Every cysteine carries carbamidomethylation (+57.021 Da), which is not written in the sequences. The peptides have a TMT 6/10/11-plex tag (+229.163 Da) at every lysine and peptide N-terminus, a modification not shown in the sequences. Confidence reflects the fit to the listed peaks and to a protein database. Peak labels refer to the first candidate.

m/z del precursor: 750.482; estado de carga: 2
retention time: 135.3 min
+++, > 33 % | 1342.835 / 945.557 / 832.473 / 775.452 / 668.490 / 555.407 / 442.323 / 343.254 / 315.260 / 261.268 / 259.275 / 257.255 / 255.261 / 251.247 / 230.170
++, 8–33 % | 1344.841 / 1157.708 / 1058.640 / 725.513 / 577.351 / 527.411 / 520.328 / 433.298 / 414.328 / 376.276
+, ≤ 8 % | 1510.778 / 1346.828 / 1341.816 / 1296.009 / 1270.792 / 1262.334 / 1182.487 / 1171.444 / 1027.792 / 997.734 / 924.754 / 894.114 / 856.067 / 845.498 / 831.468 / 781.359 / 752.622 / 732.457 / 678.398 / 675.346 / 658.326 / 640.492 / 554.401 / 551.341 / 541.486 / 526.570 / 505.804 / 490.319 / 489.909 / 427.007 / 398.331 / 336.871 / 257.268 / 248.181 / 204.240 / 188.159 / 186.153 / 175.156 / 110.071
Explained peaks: 376.276 [y1 +K]; 433.298 [y2 +G]; 520.328 [y3 +S]; 577.351 [y4 +G]; 678.398 [y5 +T]; 775.452 [y6 +P]; 832.473 [y7 +G]; 945.557 [y8 +L]; 1058.640 [y9 +L]; 1157.708 [y10 +V]; 343.254 [b1 +I]; 442.323 [b2 +V]; 555.407 [b3 +L]; 668.490 [b4 +L]; 725.513 [b5 +G]; 315.260 [a1]; 414.328 [a2]; 527.411 [a3]; 640.492 [a4]; 230.170 [whole tag]
Match: IVLLGPTGSGK (0.99)
Molecular formula: C63[13C]8H124N14[15N]2O18
Calculated monoisotopic mass: 1498.9489 Da
Share of listed intensity explained: 55%
Cleavages seen: 10 of 10
Protein match: Adenylate kinase (MGAL_10B092028, A0A8B6H7L7)
Protein positions: 271-281
Organism: Mytilus galloprovincialis
Order taken from the database: none

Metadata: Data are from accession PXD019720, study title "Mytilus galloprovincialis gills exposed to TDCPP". The sample material stems from Mytilus galloprovincialis. Sample conditions: run type: fraction series; material: gills; mixed conditions: control, solvent control (acetone) and TDCPP 10 µg/L at 7 and 28 days; extract: high pH reversed-phase peptide fraction; fraction: fraction 8. Proteins were cut into peptides with trypsin. Acquisition instrument: LTQ Orbitrap Elite.